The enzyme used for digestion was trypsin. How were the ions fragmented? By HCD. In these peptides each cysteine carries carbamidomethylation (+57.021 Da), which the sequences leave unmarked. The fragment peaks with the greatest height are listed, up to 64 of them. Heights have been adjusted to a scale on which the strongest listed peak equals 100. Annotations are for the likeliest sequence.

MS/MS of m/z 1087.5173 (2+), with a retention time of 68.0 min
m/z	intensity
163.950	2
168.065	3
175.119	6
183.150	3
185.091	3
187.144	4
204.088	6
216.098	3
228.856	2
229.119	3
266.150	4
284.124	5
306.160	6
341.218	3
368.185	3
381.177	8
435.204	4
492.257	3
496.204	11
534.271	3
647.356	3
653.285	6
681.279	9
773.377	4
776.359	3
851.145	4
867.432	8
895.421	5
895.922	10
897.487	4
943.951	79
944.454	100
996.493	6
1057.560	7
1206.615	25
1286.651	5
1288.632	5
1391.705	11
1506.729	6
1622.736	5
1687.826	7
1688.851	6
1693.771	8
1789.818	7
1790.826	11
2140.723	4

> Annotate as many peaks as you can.
944.454 y18++ iso1 | 943.951 y18++ | 1206.615 y10 | 496.204 int(PPADD) | 1790.826 y17 iso1 | 1391.705 y13 | 895.922 y17++ iso1 | 867.432 y7 | 381.177 int(PPAD) | 1789.818 y17 | 1506.729 y14 | 175.119 y1 | 996.493 y8 | 306.160 y2 | 895.421 y17++ | 1622.736 b16-H2O | 284.124 int(PAD) | 266.150 int(PPA) | 435.204 y3 | 229.119 int(VE) | 647.356 y5 | 534.271 y4

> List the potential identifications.
WTPPADDGGAPIEGYLVEMR
Conf.: 0.99

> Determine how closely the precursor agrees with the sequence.
Error in ppm: +2.3 (calculated m/z 1087.5148).

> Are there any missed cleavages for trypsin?
None were missed.